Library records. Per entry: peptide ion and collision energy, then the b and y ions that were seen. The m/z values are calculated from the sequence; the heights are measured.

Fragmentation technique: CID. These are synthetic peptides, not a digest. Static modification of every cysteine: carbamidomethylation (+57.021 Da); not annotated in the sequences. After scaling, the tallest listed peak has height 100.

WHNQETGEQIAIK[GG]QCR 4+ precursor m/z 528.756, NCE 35
175.119 1 [y1]
283.627 4 [b4^2]
324.146 11 [b2]
335.150 11 [y2]
348.148 23 [b5^2]
353.177 26 [y4^2]
377.541 3 [y8^3]
398.672 35 [b6^2]
409.719 31 [y5^2]
420.556 5 [y9^3]
427.183 10 [b7^2]
438.188 3 [b3]
439.563 10 [y10^3]
445.237 26 [y6^2]
463.208 27 [y3]
473.245 26 [y11^3]
491.704 24 [b8^2]
501.779 24 [y7^2]
516.260 36 [y12^3]
550.606 4 [b13^3]
555.734 6 [b9^2]
558.946 3 [y13^3]
566.247 34 [b4]
593.292 5 [b14^3]
596.960 5 [y14^3]
612.276 8 [b10^2]
630.330 31 [y9^2]
642.646 2 [y15^3]
646.636 2 [b15^3]
647.794 12 [b11^2]
658.841 72 [y10^2]
695.290 20 [b5]
704.336 6 [b12^2]
705.346 21 [y4]
709.364 100 [y11^2]
773.886 4 [y12^2]
796.337 3 [b6]
818.430 9 [y5]
853.359 1 [b7]
889.467 3 [y6]

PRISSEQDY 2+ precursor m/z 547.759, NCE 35
182.081 7 [y1]
254.161 6 [b2]
297.108 14 [y2]
335.680 3 [b6^2]
367.245 4 [b3]
399.709 11 [b7^2]
425.167 4 [y3]
454.277 10 [b4]
457.222 100 [b8^2]
499.233 4 [y8^2]
541.309 2 [b5]
641.241 3 [y5]
670.352 21 [b6]
728.273 1 [y6]
798.410 33 [b7]
841.357 4 [y7]
913.437 19 [b8]

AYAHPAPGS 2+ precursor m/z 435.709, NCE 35
235.108 14 [b2]
260.124 77 [y3]
306.145 4 [b3]
331.161 1 [y4]
354.677 15 [b7^2]
383.188 12 [b8^2]
400.190 5 [y8^2]
428.214 23 [y5]
443.204 14 [b4]
540.257 2 [b5]
565.273 4 [y6]
611.294 100 [b6]
636.310 39 [y7]
708.346 2 [b7]
765.368 17 [b8]
799.373 1 [y8]

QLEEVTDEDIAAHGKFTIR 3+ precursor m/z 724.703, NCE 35
242.150 1 [b2]
371.193 1 [b3]
429.751 5 [y7^2]
465.269 5 [y8^2]
500.788 6 [y9^2]
536.319 4 [y4]
557.330 18 [y10^2]
599.304 1 [b5]
614.844 8 [y11^2]
664.414 3 [y5]
679.365 13 [y12^2]
700.351 3 [b6]
721.436 3 [y6]
736.878 19 [y13^2]
787.402 100 [y14^2]
836.936 43 [y15^2]
858.494 4 [y7]
892.429 7 [b16^2]
901.458 27 [y16^2]
929.532 2 [y8]
942.952 1 [b17^2]
965.979 47 [y17^2]
1000.569 2 [y9]
1022.521 2 [y18^2]

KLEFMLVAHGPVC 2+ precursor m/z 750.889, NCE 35
242.186 2 [b2]
278.117 2 [y2]
371.229 4 [b3]
375.170 6 [y3]
432.191 17 [y4]
518.297 4 [b4]
535.297 2 [b9^2]
563.807 8 [b10^2]
569.250 22 [y5]
612.334 7 [b11^2]
630.299 1 [y11^2]
640.287 35 [y6]
649.338 11 [b5]
661.868 100 [b12^2]
686.841 3 [y12^2]
739.356 16 [y7]
762.422 11 [b6]
852.440 22 [y8]
861.490 30 [b7]
932.527 18 [b8]
983.480 15 [y9]
1069.586 36 [b9]
1126.608 13 [b10]
1130.549 17 [y10]
1259.591 17 [y11]
1322.729 11 [b12]
1372.675 12 [y12]